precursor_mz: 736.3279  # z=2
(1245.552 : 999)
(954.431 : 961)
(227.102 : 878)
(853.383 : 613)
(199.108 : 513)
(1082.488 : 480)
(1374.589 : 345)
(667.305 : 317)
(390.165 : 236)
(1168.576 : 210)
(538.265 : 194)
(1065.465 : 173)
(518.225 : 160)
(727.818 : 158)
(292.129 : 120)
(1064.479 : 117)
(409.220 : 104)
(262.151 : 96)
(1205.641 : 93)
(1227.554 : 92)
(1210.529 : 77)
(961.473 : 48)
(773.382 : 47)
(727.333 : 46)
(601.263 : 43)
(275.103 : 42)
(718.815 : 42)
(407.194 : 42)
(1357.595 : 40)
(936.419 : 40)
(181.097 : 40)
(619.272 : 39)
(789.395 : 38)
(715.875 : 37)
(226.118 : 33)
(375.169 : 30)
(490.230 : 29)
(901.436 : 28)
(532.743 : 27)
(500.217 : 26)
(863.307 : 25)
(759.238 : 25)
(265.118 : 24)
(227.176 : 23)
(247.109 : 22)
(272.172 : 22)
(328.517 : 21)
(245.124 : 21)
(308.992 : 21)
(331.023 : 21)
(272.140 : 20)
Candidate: PQ(deam)YQTWEEFSR
Confidence in the match: 0.99
Close rivals: none found
Modifications: deamidation on Q2
Molecular formula: C67H90N16O22
Theoretical neutral mass: 1470.6416 Da
Share of listed intensity explained: 85%
Bond coverage: 9 of 10
Species: Homo sapiens
Measured neutral mass: 1470.641 Da
Order not fixed by the main ion series: S10-R11
Peak labels: 199.108 a2, 227.102 b2, 245.124 y2-NH3, 262.151 y2, 292.129 internal YQ, 390.165 b3, 409.220 y3, 490.230 a4, 500.217 b4-H2O, 518.225 b4, 532.743 y8-H2O 2+, 538.265 y4, 601.263 b5-H2O, 619.272 b5, 667.305 y5, 727.818 parent-NH3 2+, 853.383 y6, 936.419 y7-H2O, 954.431 y7, 1064.479 y8-H2O, 1065.465 y8-NH3, 1082.488 y8, 1245.552 y9, 1374.589 y10

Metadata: Sample origin: Homo sapiens. The protein sample was treated with trypsin for digestion. Which fragmentation method? HCD.